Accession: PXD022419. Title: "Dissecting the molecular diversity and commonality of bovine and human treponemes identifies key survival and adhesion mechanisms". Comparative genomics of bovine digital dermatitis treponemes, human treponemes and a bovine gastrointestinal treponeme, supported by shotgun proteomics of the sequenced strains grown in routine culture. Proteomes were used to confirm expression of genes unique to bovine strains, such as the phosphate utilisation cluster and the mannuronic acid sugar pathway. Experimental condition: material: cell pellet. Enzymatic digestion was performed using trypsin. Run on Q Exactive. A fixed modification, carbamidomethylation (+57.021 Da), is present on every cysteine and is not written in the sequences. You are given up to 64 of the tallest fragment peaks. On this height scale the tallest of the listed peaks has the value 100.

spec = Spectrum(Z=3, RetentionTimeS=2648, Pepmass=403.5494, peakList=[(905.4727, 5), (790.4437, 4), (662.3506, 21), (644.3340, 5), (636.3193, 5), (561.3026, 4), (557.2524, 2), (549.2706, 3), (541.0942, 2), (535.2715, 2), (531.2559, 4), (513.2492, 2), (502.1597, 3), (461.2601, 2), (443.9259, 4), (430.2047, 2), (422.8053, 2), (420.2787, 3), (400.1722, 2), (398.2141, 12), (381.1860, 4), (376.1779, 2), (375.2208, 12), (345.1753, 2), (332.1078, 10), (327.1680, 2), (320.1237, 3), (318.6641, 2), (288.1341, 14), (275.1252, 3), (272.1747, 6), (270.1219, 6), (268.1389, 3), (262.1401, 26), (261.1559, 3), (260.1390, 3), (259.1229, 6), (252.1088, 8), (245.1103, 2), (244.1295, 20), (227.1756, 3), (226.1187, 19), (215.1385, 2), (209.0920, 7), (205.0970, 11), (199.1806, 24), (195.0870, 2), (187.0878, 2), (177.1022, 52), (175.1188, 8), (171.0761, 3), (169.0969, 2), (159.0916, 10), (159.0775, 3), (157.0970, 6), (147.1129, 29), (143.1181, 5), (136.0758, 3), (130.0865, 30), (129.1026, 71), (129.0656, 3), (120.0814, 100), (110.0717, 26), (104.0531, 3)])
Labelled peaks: y1 +K = 147.1129 | y2 +D = 262.1401 | y3 +I = 375.2208 | y4 +W = 561.3026 | y5 +T = 662.3506 | y6 +K = 790.4437 | y7 +D = 905.4727 | b2 +VG = 157.0970 | y1-NH3 = 130.0865 | y2-H2O = 244.1295 | y2-NH3 = 245.1103 | y5-H2O = 644.3340 | a2 = 129.1026 | int GF-CO = 177.1022 | int GF = 205.0970 | int TW-CO = 260.1390 | int TW-H2O = 270.1219 | int TW = 288.1341 | int GFD = 320.1237 | int DKT-H2O = 327.1680 | int DKT = 345.1753 | int DKTW = 531.2559 | imm. F = 120.0814 | imm. W = 159.0916
Sequence: VGFDKTWIDK, 99%
Modified residues: none; Calculated mass: 1207.6237 Da; Bonds covered: 8 of 9; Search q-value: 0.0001; Protein match: Putative peptidase (ygeY, A0A0B7GUD4); Position in protein: 51-60; Neutral mass: 1207.626 Da; Order taken from the database: V1-G2
Likely also present: TDDMGILIITHHNK (4+), giving y2 = 261.1559 | b3 = 332.1078 | y3 = 398.2141 | y4 = 535.2715 | y5 = 636.3193